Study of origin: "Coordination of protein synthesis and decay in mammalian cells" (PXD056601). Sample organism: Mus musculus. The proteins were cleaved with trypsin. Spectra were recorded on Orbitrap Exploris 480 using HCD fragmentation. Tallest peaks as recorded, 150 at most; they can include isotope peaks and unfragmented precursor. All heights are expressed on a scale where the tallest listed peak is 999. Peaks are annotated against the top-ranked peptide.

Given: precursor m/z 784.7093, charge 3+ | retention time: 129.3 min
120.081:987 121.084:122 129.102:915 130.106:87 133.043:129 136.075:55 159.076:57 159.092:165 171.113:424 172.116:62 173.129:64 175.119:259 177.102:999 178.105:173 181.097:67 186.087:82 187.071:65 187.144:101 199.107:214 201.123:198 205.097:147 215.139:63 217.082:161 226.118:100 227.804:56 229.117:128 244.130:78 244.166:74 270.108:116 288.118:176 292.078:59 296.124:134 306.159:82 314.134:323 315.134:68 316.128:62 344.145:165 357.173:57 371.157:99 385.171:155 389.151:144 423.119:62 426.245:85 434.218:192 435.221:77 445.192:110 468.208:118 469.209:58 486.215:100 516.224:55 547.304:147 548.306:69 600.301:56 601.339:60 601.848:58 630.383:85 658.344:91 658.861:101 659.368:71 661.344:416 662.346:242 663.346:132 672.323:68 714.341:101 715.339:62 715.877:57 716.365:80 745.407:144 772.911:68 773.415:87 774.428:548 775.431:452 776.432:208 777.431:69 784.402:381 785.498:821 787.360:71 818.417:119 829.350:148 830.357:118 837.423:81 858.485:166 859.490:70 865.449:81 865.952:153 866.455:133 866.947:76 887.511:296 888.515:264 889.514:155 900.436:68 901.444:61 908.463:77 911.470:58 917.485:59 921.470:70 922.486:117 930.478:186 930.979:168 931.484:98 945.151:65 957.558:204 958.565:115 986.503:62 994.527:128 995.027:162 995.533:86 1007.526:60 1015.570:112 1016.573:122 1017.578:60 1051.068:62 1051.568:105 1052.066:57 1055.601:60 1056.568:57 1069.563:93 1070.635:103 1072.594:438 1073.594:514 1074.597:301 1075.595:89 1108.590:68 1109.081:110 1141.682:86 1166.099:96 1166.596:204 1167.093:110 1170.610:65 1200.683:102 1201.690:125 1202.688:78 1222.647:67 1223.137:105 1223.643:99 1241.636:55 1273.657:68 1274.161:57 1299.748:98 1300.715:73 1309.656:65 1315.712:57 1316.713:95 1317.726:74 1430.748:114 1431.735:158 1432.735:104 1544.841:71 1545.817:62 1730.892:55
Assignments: y2 +PK = 244.166; y5 +MVR = 630.383; y6 +D = 745.407; y7 +L = 858.485; y8 +V = 957.558; y9 +I = 1070.635; y10 +A = 1141.682; y12 +GT = 1299.748; b2 +VE = 229.117; b3 +C[Carbamidomethyl] = 389.151; y1-H2O = 129.102; y16-NH3²⁺ = 908.463; a2 = 201.123; imm. C(cam) = 133.043; y1-H2O isotope = 130.106; y7 isotope = 859.490; y8 isotope = 958.565
Peptide matches:
* VEC[Carbamidomethyl]MMLC[Carbamidomethyl]EGTAIVLDMVRPK: 90%
Modified residues: carbamidomethylation on C3 and carbamidomethylation on C7
Formula: C98H170N26O30S5
Theoretical neutral mass: 2351.1180 Da
Precursor error: -5.1 ppm
Bond coverage: 10 of 19
Protein match: Inverted formin-2 (Inf2, Q0GNC1)
Location: 751-770
Observed mass: 2351.106 Da
Probably mixed in: GFPTDATLDDIKEWLDDKGQILNIQMR, 4+, precursor 783.90. Ions: y1 = 175.119; b2 = 205.097; y2 = 306.159; y3 = 434.218; y4 = 547.304; y5 = 661.344; y6 = 774.428; y7 = 887.511; y8 = 1015.570; y9 = 1072.594; y11 = 1315.712; y12 = 1430.748